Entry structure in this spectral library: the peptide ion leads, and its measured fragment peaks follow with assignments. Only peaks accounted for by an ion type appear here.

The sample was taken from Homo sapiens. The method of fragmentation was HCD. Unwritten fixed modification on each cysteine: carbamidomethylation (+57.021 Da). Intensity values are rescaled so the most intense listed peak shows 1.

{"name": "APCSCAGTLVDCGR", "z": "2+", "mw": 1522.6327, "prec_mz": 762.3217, "Mz": [101.072,112.087,129.066,133.043,141.102,158.092,169.097,175.120,220.074,230.096,230.115,232.075,232.140,248.070,258.090,311.117,327.111,329.128,345.122,375.144,390.089,392.171,408.099,490.168,505.152,507.199,548.193,576.191,606.267,719.346,726.802,820.398,859.413,877.420,930.447,948.458,1108.488,1195.521,1355.553], "height": [0.15,0.09,0.07,0.54,0.75,0.07,0.40,0.23,0.09,0.29,0.03,0.07,0.13,0.08,0.38,0.09,0.03,0.34,0.16,0.09,0.04,1.00,0.07,0.03,0.07,0.34,0.04,0.04,0.23,0.26,0.10,0.20,0.07,0.70,0.03,0.52,0.28,0.55,0.30], "ion": ["int AG-CO","immonium R-NH3","int AG","immonium C(cam)","a2","y1-NH3","b2","y1","int CS-CO","int PC-CO","int AGT","int CA","y2","int CS","int PC","b3-H2O","int PCS-H2O","b3","int PCS","y3-NH3","int CSC-H2O","y3","int CSC","y4-NH3","int PCSC","y4","a5","b5","y5","y6","y13^2+","y7","y8-H2O","y8","y9-H2O","y9","y10","y11","y12"]}
Confidence: 99%